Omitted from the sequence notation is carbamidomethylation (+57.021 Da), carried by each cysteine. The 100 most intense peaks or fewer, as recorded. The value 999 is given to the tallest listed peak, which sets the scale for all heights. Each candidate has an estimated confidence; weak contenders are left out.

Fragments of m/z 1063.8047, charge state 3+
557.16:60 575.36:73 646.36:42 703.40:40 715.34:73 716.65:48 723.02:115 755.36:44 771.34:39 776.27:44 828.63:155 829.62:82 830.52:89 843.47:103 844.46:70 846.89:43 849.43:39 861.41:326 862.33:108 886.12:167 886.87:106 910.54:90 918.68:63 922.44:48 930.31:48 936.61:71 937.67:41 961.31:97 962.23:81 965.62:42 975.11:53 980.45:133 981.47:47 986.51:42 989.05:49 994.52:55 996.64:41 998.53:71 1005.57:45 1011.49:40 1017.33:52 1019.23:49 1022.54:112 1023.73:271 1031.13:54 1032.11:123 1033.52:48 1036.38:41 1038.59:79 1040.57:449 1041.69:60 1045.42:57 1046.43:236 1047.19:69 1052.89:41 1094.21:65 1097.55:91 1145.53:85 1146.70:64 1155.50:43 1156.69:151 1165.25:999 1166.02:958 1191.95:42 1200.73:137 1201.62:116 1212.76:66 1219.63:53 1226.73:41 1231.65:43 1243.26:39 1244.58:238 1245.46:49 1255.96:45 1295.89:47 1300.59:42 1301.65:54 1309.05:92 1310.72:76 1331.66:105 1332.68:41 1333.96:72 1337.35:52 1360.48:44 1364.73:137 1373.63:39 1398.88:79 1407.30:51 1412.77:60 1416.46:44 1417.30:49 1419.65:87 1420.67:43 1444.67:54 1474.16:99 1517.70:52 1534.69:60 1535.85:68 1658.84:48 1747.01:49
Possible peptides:
#1 SVFQLQSAPGESSTDPNPADEAGEEESADPK (confidence 90%)
Mass error: +0.5 ppm | Intensity explained: 33% | Cleavages seen: 12 of 30 | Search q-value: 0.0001 | Observed mass: 3188.392 Da | Residues whose order the peaks leave open: S1-Q4, P9-E11, S13-T14, P16-N17, P18-A22, G23-E25, E26-K31
Peak labels: {"575.36": "b5", "646.36": "y6", "703.40": "b6", "723.02": "y14²⁺", "828.63": "y16²⁺", "843.47": "b8-H2O", "844.46": "b8-H2O+i", "861.41": "b8", "862.33": "b8+i", "886.12": "y17²⁺", "961.31": "y9", "1023.73": "y20²⁺", "1165.25": "y23²⁺", "1200.73": "y24²⁺", "1231.65": "b12", "1300.59": "b13-H2O", "1364.73": "y27²⁺", "1419.65": "b14", "1420.67": "b14+i", "1444.67": "y14", "1534.69": "b15", "1535.85": "b15+i"}

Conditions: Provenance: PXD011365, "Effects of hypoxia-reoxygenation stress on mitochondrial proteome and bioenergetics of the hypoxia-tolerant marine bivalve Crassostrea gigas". The sample originates from Magallana gigas. Recorded for this sample: material: gill mitochondria; extract: phosphoprotein-enriched mitochondrial proteins. Enzymatic digestion was performed using trypsin. MS2 resolution: low (0.5 m/z tolerance).